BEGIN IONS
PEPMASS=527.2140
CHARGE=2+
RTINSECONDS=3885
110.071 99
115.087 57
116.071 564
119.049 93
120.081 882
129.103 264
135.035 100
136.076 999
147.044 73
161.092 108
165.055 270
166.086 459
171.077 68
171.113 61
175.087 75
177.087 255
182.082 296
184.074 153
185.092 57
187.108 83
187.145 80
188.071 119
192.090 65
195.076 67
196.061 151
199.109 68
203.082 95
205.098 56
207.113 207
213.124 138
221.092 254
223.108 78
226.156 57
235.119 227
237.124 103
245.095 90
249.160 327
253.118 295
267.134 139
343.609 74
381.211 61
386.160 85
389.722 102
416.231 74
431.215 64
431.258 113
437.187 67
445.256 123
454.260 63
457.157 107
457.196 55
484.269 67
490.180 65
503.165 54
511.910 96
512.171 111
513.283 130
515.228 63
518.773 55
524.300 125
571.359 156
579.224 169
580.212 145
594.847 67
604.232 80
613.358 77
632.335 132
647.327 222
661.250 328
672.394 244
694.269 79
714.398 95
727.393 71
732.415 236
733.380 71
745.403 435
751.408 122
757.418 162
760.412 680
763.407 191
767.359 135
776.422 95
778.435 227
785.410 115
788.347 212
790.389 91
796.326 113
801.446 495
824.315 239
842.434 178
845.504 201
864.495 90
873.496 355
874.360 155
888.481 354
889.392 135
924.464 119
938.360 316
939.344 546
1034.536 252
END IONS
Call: MPMPM(+15.99)GYNP
Conf.: 0.60
Other possibilities: M(+15.99)PMPMGYNP, 0.25
The fragments leave the site open.
Protein match: Programmed cell death 6-interacting protein (PDCD6IP, Q8WUM4) | Position in protein: 815-823 | Species: Homo sapiens | Measured neutral mass: 1052.413 Da
Fragment annotation for the first candidate:
y1	116.071
b4	457.196
b5	604.232
b6	661.250
b7	824.315
b8	938.360
y5-NH3	580.212
b8-CH4SO	874.360
a7	796.326
Y immonium	136.076

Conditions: The sample material stems from Homo sapiens. Sample details: material: primary tumor tissue (colon); clinical group: colorectal adenocarcinoma; extract: HLA class I peptides (W6/32 immunoprecipitation). Take into account that no protease digestion was applied to these peptides. Instrument for these spectra: Orbitrap Ascend.